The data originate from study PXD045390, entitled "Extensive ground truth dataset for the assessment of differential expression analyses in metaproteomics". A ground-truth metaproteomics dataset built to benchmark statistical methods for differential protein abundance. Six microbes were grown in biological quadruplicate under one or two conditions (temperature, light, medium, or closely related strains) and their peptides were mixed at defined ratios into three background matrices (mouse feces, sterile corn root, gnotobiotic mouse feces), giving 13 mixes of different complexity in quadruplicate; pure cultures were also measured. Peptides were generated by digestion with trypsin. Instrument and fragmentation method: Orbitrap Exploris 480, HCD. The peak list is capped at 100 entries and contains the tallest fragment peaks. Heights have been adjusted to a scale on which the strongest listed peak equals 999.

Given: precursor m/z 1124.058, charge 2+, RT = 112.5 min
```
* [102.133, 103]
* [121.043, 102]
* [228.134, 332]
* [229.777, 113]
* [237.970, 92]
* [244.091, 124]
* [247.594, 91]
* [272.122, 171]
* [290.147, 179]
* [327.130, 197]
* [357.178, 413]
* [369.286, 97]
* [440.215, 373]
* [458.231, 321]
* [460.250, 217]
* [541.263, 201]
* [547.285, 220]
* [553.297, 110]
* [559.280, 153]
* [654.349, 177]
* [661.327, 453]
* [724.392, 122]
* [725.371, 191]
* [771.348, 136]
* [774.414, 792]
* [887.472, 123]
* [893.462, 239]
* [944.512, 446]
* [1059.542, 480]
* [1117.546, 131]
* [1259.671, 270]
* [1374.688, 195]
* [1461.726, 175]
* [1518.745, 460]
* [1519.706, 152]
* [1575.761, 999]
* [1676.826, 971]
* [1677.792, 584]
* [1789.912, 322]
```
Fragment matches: 228.134 [b2], 244.091 [internal-NE], 290.147 [y2], 357.178 [b3], 440.215 [b4-18], 458.231 [b4], 460.250 [y4], 547.285 [y5], 553.297 [b5-18], 654.349 [b6-18], 661.327 [y6], 774.414 [y7], 944.512 [y9], 1059.542 [y10], 1259.671 [y12], 1374.688 [y13], 1461.726 [y14], 1518.745 [y15], 1575.761 [y16], 1676.826 [y17], 1789.912 [y18]
Rank 1: INETLTGGSDSIDGILNSGIDR, confident
Mods: none
Elemental formula: C92H155N27O38
Monoisotopic mass: 2246.1026 Da
Share of listed intensity explained: 73%